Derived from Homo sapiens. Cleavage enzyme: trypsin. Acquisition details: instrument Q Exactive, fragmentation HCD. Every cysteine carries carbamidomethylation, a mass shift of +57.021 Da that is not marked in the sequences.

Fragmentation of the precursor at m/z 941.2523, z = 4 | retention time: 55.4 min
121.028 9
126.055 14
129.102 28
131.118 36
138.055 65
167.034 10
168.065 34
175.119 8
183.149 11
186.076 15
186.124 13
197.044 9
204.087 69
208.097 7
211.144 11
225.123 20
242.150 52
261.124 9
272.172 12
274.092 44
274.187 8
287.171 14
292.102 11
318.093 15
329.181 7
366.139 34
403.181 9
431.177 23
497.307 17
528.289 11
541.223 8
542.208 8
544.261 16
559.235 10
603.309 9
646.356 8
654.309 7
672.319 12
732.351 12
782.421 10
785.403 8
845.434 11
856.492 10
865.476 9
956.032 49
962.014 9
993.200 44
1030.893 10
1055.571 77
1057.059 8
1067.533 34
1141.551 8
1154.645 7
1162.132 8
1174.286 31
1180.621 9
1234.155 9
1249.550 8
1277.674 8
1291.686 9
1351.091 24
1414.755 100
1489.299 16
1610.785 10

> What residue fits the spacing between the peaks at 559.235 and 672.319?
The difference is 113.084, which corresponds to leucine or isoleucine (L/I), residue mass 113.084.

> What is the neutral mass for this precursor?
3760.980 Da, found by subtracting 1.00728 from the m/z and multiplying the difference by 4.

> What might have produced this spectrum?
LQSDDILPLGKDSGPLSDPITGKPYVPLLEAEEVR
ID confidence: firm, 99%

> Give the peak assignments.
| m/z | ion |
|---|---|
| 175.119 | y1 |
| 183.149 | int(LP-CO) |
| 186.124 | int(GK) |
| 211.144 | int(LP) |
| 225.123 | b2-NH3 |
| 242.150 | b2 |
| 261.124 | int(PY) |
| 274.187 | y2 |
| 287.171 | int(TGK) |
| 318.093 | int(SDD) |
| 329.181 | b3 |
| 431.177 | int(SDDI) |
| 497.307 | int(PITGK) |
| 528.289 | y9++ |
| 541.223 | b5-H2O |
| 542.208 | b5-NH3 |
| 559.235 | b5 |
| 603.309 | y5 |
| 654.309 | b6-H2O |
| 672.319 | b6 |
| 732.351 | y6 |
| 785.403 | b7 |
| 845.434 | y7 |
| 956.032 | y17++ |
| 993.200 | y28+++ |
| 1030.893 | y29+++ |
| 1055.571 | y9 |
| 1057.059 | y19++ |
| 1154.645 | y10 |
| 1162.132 | y21++ |
| 1174.286 | y33+++ |
| 1234.155 | y23++ |
| 1277.674 | b12-H2O |
| 1414.755 | y12 |
| 1489.299 | y28++ |